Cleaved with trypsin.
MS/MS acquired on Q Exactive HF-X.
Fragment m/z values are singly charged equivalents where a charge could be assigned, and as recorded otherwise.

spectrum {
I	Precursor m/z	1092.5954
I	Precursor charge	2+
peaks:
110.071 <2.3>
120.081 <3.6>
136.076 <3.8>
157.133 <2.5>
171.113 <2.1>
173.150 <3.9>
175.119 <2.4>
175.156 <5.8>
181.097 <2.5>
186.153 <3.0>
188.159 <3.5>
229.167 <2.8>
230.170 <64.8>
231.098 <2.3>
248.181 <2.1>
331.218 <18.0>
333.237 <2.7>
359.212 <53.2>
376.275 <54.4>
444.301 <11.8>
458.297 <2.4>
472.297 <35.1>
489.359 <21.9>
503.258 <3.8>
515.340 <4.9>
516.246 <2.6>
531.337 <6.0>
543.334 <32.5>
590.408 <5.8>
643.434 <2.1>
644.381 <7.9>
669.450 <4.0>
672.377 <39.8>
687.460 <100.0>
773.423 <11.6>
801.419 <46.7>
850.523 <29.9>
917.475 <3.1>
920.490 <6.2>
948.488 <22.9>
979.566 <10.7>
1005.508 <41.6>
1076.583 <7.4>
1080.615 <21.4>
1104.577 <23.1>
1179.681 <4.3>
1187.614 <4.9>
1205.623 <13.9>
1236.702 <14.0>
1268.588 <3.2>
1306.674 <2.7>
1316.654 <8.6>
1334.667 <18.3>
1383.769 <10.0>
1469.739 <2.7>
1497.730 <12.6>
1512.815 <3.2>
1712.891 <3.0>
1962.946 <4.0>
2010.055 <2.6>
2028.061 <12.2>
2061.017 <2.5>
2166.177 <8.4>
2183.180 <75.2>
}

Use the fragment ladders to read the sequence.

Neutral precursor mass: 2183.176 Da, from m/z 1092.5954 at charge 2+.

The y series is read from the C-terminus and starts from water plus a proton (19.018):
y1 376.275: +357.257 = K(+229.16)
y2 489.359: +113.084 = L/I
y3 590.408: +101.049 = T
y4 687.460: +97.052 = P
y5 850.523: +163.063 = Y
y6 979.566: +129.043 = E
y7 1080.615: +101.049 = T
y8 1179.681: +99.066 = V
y9 1236.702: +57.021 = G
y10 1383.769: +147.067 = F
y11 1512.815: +129.046 = E
y13 1712.891: +200.076 = a gap consistent with A + E
Difference between MH+ and the last y ion: 471.29 = a gap consistent with E + L/I, after taking off the terminal +229.16

b series read N-terminus first; origin at a proton (1.007):
b1 359.212: +358.205 = E with the terminal +229.16
b2 472.297: +113.085 = L/I
b3 543.334: +71.037 = A
b4 672.377: +129.043 = E
b5 801.419: +129.042 = E
b6 948.488: +147.069 = F
b7 1005.508: +57.020 = G
b8 1104.577: +99.069 = V
b9 1205.623: +101.046 = T
b10 1334.667: +129.044 = E
b11 1497.730: +163.063 = Y

Peptide match (tmt)-ELAEEFGVTEYPTLK(tmt); calc. mass 2183.177 Da. The ladders do not distinguish L from I.

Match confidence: 99%
Peaks accounted for: 376.28: y1, 489.36: y2, 590.41: y3, 687.46: y4, 850.52: y5, 979.57: y6, 1080.62: y7, 1179.68: y8, 1236.70: y9, 1383.77: y10, 1512.82: y11, 1712.89: y13, 359.21: b1, 472.30: b2, 543.33: b3, 672.38: b4, 801.42: b5, 948.49: b6, 1005.51: b7, 1104.58: b8, 1205.62: b9, 1334.67: b10, 1497.73: b11, 669.45: y4-H2O, 1187.61: b9-H2O, 1316.65: b10-H2O, 331.22: a1, 444.30: a2, 515.34: a3, 644.38: a4, 773.42: a5, 920.49: a6, 1076.58: a8, 1306.67: a10, 1469.74: a11, 231.10: internal-TE, 120.08: immonium F, 136.08: immonium Y, 230.17: cleaved tag